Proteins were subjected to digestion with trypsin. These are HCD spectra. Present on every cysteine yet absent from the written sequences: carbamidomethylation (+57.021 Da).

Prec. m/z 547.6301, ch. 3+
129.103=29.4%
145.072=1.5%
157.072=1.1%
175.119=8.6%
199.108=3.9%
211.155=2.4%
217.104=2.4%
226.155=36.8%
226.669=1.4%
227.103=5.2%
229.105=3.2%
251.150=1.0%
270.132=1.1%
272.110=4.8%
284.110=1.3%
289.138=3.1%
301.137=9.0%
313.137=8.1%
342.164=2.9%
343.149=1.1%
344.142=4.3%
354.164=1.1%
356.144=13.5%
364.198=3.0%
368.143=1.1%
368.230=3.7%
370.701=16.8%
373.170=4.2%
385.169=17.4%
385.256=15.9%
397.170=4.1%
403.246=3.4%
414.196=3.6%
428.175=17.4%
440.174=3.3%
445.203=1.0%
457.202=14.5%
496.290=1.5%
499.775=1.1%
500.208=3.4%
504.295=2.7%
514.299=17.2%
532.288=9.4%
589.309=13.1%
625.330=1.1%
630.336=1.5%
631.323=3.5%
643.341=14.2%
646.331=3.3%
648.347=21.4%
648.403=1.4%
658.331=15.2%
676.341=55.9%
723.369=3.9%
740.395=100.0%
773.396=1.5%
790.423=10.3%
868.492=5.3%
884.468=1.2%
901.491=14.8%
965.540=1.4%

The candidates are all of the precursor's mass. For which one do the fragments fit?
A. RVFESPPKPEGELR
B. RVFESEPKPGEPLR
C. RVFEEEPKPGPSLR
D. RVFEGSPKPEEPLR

D. The matched b and y ions number 3 for A, 5 for B, 3 for C and 15 for D.

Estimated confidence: 99%
Peak assignments:
  175.119 y1
  199.108 internal PE-CO
  226.155 internal PK
  227.103 internal PE
  356.144 internal PEE
  368.230 y3-NH3
  370.701 y6 2+
  385.256 y3
  403.246 b3
  496.290 y4-H2O
  499.775 b9 2+
  504.295 a4
  514.299 y4
  532.288 b4
  589.309 b5
  625.330 y5-H2O
  643.341 y5
  648.347 a6
  658.331 b6-H2O
  676.341 b6
  723.369 y6-NH3
  740.395 y6
  773.396 b7
  868.492 y7
  884.468 b8-NH3
  901.491 b8
  965.540 y8